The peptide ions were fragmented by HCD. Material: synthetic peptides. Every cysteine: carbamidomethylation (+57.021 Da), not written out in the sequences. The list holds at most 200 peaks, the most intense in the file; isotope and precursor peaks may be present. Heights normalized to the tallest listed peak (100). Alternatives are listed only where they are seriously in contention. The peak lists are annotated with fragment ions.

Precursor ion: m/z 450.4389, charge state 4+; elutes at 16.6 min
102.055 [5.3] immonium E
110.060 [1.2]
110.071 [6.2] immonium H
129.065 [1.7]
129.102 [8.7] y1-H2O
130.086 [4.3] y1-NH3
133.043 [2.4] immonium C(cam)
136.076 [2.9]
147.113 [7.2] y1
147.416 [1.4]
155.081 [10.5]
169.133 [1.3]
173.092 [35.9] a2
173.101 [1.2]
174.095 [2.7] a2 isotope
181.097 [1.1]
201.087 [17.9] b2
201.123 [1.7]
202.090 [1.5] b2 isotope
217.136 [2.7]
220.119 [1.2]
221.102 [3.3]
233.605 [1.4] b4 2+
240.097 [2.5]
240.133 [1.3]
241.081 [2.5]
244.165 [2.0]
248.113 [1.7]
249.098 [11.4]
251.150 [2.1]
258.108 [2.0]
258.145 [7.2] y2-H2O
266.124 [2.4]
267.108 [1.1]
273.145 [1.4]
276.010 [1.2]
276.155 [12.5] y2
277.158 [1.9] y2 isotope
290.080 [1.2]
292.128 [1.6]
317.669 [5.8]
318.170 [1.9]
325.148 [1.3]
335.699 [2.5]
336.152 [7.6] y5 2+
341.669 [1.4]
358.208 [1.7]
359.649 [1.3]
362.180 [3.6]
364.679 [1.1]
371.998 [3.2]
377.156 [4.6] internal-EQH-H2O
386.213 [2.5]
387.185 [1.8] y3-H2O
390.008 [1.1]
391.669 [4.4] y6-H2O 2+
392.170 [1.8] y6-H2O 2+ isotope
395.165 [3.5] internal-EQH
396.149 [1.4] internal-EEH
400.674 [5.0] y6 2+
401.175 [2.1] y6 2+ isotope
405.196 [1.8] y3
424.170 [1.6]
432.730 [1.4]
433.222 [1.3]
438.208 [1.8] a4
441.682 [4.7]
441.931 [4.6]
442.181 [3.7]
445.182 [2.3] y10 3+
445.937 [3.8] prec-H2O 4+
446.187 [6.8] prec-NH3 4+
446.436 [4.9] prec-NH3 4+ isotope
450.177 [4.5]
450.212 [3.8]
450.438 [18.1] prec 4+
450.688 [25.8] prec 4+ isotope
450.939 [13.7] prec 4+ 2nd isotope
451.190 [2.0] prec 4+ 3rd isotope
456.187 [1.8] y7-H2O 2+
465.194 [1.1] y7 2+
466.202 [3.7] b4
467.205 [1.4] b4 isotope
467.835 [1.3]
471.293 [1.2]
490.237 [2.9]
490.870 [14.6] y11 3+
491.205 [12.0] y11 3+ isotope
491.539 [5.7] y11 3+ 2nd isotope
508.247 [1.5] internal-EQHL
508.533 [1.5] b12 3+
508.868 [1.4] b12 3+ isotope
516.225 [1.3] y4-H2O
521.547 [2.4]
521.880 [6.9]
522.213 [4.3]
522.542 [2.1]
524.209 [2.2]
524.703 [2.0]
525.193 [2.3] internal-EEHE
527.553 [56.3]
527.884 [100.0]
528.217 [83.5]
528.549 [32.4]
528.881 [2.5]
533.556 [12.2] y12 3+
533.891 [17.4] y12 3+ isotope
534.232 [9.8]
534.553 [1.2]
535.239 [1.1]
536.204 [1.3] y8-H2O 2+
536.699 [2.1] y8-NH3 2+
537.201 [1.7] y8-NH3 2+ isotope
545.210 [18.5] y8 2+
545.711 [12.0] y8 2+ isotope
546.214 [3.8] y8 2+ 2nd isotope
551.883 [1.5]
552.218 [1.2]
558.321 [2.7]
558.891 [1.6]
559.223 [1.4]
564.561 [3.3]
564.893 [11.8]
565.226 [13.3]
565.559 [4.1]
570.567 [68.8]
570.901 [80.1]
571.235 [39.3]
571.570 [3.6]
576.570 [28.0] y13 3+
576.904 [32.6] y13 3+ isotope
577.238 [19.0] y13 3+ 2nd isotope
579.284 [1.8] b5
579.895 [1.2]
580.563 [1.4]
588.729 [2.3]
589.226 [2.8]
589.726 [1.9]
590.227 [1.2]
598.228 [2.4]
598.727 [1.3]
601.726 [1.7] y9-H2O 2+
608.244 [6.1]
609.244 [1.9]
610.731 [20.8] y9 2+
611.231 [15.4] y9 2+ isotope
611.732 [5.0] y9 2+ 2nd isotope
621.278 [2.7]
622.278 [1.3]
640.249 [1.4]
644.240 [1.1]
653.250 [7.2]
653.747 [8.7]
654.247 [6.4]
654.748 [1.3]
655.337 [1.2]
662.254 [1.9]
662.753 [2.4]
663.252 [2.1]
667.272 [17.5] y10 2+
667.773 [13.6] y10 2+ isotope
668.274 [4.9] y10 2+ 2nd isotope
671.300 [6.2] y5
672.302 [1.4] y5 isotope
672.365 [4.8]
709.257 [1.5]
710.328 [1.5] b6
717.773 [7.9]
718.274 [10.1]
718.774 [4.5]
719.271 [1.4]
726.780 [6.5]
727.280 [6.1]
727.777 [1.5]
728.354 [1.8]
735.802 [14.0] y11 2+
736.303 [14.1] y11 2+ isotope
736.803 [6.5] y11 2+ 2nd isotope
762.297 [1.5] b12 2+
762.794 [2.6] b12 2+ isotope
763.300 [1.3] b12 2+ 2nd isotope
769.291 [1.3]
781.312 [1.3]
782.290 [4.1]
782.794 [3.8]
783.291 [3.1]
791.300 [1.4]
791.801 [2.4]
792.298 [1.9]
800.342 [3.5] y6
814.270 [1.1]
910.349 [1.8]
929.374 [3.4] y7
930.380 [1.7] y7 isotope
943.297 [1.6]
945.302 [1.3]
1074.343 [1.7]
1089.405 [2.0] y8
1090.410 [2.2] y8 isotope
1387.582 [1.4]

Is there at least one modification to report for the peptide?
No modification to report.

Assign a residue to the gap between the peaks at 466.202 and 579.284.
The two peaks differ by 113.082; this matches leucine or isoleucine (L/I), residue mass 113.084.

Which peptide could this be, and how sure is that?
#1 AEQHLMCEEHEEEK - 0.99

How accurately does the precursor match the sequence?
Calculated m/z 450.4397 implies an error of -1.8 ppm.

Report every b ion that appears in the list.
b2, b4, b5, b6 and b12.

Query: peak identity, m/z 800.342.
Ion y6 is the peak at m/z 800.342: the last 6 residues (EHEEEK), charge 1+.

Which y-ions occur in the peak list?
y1, y2, y3, y5, y6, y7, y8, y9, y10, y11, y12 and y13.